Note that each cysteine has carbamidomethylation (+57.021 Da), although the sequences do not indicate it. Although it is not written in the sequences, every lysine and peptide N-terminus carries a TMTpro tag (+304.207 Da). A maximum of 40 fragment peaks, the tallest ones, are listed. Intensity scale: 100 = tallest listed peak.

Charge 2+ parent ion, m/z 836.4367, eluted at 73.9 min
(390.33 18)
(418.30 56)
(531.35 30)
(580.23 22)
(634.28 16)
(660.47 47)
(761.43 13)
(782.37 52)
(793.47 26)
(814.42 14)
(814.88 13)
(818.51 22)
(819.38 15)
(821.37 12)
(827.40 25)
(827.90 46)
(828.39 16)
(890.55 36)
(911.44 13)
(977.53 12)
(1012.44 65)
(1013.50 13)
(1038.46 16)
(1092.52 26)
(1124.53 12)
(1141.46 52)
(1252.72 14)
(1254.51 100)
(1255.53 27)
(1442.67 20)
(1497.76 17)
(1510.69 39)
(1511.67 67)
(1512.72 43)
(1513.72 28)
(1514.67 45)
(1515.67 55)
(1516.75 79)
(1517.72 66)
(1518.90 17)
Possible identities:
#1 LLETESFQMNR (confident)
Modifications: only the fixed ones
Molecular formula: C66[13C]7H119N17[15N]2O23S
Calculated mass: 1670.8622 Da
Precursor mass error: -2.0 ppm
Matched intensity: 48%
Cleavages seen: 9 of 10
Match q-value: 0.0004
Order not shown by the fragments: M9-N10
Peak assignments: a1 (390.33); b1 (418.30); b2 (531.35); b3 (660.47); b4 (761.43); y6 (782.37); prec-H2O++ (827.90); b5 (890.55); y7 (911.44); b6 (977.53); y8 (1012.44); y8 13C (1013.50); b7 (1124.53); y9 (1141.46); b8 (1252.72); y10 (1254.51); y10 13C (1255.53); b10 (1497.76)

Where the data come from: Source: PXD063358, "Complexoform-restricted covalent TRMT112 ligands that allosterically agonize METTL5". The material is from Homo sapiens. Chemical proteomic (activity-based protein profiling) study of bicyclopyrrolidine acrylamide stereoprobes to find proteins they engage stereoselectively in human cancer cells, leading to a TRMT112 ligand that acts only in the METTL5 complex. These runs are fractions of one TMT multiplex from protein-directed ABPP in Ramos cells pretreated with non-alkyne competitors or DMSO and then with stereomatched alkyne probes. Sample details: strain: Ramos; material: cells; extract: streptavidin enrichment of probe-labelled proteins (protein-directed ABPP); method: TMT multiplex, MS3, Orbitrap; multiplexed conditions: DMSO or competitors FWG-1A, FWG-1B, FWG-2A, FWG-2B (50 µM, 3 h) followed by alkyne probes FWG-3A, FWG-3B, FWG-4A, FWG-4B (10 µM, 1 h); fraction: 07. Protein cleavage by trypsin. Fragmentation by CID. The fragment scans are low resolution (about ±0.5 m/z).